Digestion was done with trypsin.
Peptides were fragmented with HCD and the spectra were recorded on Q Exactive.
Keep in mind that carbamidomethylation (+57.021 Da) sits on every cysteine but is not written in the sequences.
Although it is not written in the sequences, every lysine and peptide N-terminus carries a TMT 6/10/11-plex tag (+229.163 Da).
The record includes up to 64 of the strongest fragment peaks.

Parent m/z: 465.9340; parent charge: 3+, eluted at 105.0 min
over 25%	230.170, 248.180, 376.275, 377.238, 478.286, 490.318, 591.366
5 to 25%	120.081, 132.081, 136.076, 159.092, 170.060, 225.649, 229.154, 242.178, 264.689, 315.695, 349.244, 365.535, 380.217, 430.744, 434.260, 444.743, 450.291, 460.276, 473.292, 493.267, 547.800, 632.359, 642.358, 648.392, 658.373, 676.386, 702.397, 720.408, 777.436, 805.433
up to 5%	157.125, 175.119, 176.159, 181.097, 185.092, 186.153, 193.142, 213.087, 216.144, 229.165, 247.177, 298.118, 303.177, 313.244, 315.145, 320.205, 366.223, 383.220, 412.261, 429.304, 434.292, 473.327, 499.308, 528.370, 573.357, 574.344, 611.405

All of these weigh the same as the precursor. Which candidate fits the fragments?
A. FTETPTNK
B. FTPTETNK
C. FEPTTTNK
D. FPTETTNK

B
Totals of matched b and y ions: 6 for A, 8 for B, 5 for C and 5 for D.

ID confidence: 0.99
Explained peaks: imm F 120.08, intact tag 230.17, a1 349.24, y1 376.28, b1 377.24, a2 450.29, b2-H2O 460.28, y2-NH3 473.29, b2 478.29, y2 490.32, y3-H2O 573.36, y3-NH3 574.34, y3 591.37, a4 648.39, b4-H2O 658.37, b4 676.39, y4-H2O 702.40, y4 720.41, a5 777.44, b5 805.43